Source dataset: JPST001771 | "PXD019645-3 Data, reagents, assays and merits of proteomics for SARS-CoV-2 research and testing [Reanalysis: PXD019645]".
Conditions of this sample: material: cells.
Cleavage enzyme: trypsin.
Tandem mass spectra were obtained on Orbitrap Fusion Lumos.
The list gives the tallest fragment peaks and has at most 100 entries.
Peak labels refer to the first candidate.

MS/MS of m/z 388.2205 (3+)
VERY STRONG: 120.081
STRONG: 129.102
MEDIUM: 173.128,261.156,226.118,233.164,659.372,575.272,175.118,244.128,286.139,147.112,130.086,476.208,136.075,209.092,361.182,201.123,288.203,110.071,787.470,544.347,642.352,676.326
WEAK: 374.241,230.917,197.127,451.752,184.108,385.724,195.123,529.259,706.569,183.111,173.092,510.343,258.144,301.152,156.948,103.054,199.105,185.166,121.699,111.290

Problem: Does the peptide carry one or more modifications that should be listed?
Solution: The answer is no.

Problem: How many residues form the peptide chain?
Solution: It contains 10 residues.

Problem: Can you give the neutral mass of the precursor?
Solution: The neutral mass is 1161.640 Da, from (m/z − 1.00728) × 3.

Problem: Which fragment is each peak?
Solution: imm F (120.08), y1-H2O (129.10), b2 (261.16), a2 (233.16), y6 (659.37), y2-NH3 (244.13), internal DGL (286.14), y1 (147.11), y1-NH3 (130.09), y7 (787.47), y5 (544.35), y6-NH3 (642.35), b6 (676.33), y3 (374.24), b8(2+) (451.75), y7-NH3(2+) (385.72), b5-H2O(2+) (301.15)

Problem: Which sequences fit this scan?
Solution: FLDKDGLINK
Probability: 0.99

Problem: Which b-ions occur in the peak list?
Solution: b2, b6 and b8.

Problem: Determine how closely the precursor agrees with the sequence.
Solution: Taking 388.2204 as the calculated m/z, the error equals +0.3 ppm.